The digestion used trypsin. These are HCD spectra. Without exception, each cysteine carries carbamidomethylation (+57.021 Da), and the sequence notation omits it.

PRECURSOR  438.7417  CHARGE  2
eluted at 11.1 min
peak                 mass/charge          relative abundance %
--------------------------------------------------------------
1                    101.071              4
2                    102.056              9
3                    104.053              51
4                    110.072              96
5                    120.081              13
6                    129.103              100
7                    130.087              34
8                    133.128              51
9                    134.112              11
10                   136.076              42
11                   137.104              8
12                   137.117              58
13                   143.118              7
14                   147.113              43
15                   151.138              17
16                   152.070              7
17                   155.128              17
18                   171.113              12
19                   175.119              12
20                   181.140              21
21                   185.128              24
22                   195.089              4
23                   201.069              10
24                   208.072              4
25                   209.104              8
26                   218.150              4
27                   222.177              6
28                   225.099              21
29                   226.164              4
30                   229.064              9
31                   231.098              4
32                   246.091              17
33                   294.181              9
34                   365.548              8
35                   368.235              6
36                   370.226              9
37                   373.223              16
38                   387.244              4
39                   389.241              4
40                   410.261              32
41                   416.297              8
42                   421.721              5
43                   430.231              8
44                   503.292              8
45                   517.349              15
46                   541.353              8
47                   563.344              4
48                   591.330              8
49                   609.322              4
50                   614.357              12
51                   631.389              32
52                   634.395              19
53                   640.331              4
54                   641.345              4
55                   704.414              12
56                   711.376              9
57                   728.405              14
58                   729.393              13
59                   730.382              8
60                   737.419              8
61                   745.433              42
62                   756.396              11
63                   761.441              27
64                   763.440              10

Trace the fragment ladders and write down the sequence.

A neutral mass of 875.469 Da follows from the precursor at m/z 438.7417 with charge 2+.

y series, read from the C-terminus, beginning at water plus a proton (19.018):
y1 147.113: +128.095 = K
y3 416.297: +269.184 = a mass that would fit L/I + R
y4 517.349: +101.052 = T
y5 631.389: +114.040 = N
y6 745.433: +114.044 = N
Intact peptide (MH+) less the final y ion: 131.04 = M

Combined: MNNT<gap 269.184>K. These steps give only the mass of each gap.

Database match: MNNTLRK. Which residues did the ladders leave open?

LR weighs 269.185, for the gap of 269.184.
The peptide's calculated mass is 875.465 Da.

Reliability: very high
Explained peaks: imm M at 104.053 | y(1)-H2O at 129.103 | y(1)-NH3 at 130.087 | y(1) at 147.113 | b(2)-NH3 at 229.064 | b(2) at 246.091 | y(6)(2+) at 373.223 | y(3) at 416.297 | precursor-NH3(2+) at 430.231 | y(4) at 517.349 | y(5)-NH3 at 614.357 | y(5) at 631.389 | y(6)-NH3 at 728.405 | y(6) at 745.433